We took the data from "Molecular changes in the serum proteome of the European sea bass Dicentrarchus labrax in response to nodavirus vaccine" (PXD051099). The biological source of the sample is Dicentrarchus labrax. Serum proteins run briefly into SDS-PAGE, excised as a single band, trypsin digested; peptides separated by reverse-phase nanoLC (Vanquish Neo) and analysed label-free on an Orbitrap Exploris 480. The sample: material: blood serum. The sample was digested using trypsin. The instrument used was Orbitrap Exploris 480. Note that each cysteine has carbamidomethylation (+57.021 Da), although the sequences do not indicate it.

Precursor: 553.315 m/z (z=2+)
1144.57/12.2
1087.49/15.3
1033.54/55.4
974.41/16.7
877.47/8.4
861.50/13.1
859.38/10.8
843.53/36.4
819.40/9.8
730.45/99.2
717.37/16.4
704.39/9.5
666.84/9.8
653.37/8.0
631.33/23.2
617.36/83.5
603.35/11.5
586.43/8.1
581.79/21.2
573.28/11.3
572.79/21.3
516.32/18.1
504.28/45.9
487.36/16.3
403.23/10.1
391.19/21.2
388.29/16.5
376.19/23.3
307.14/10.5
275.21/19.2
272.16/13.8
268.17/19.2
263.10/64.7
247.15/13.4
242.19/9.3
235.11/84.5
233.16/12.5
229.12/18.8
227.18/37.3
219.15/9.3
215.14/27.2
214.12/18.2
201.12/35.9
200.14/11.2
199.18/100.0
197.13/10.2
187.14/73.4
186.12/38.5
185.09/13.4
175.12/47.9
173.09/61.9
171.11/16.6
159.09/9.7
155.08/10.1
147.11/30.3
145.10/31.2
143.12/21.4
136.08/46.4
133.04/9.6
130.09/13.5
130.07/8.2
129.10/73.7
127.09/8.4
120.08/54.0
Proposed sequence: DFIITLIDR, probability 99%
Modifications: none
Chemical formula: C51H84N12O15
Intensity explained: 30%
Bond coverage: 6 of 8
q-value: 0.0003
Protein match: VWFA domain-containing protein (col6a1, A0A8P4GLQ6)
Position in protein: 627-635
Neutral mass: 1104.615 Da
Residues whose order the peaks leave open: D1-F2, I7-D8
Peak identities: 175.12 -> y1 +R; 403.23 -> y3 +ID; 516.32 -> y4 +L; 617.36 -> y5 +T; 730.45 -> y6 +I; 843.53 -> y7 +I; 263.10 -> b2 +DF; 376.19 -> b3 +I; 235.11 -> a2; 120.08 -> imm. F
Likely co-fragmented peptide: ILTAVEGDCDVVLKK [z=3] - 147.11 -> y1; 227.18 -> b2; 275.21 -> y2; 388.29 -> y3; 487.36 -> y4; 586.43 -> y5; 1033.54 -> y9